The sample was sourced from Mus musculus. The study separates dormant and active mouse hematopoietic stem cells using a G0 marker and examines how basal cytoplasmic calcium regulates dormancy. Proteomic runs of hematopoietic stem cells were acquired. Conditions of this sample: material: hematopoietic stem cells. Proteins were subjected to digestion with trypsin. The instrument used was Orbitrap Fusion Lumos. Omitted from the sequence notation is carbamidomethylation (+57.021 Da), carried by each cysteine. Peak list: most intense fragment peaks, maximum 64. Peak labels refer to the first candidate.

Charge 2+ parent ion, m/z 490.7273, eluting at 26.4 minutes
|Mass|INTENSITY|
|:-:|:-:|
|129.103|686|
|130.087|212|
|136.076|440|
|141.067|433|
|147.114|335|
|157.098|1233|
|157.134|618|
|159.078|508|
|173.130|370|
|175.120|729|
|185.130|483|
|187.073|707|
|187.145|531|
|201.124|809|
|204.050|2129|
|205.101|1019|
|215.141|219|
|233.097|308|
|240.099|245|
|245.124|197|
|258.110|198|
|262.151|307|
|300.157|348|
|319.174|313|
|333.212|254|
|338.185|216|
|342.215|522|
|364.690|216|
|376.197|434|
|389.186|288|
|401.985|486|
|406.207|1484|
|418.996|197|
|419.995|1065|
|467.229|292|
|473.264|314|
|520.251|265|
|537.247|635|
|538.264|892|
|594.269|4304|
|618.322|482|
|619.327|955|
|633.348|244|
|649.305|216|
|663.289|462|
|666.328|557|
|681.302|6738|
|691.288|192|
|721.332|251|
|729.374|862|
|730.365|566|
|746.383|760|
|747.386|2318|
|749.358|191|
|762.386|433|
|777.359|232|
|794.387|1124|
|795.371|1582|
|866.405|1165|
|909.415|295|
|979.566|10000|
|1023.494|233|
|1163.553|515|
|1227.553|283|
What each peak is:
mz,ion
175.120,y1
262.151,y2
319.174,y3
406.207,y4
537.247,y5
594.269,y6
681.302,y7
794.387,y8
909.415,y9
187.073,b2
300.157,b3
245.124,y2-NH3
663.289,y7-H2O
777.359,y8-NH3
389.186,y8-NH3++
159.078,a2
Peptide call: ADLSGMSGSR [firm]
Modifications: none
Molecular formula: C37H65N13O16S
Calculated mass: 979.4393 Da
Intensity explained: 33%
Backbone bonds with an ion: 9 of 9
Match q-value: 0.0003
Observed mass: 979.440 Da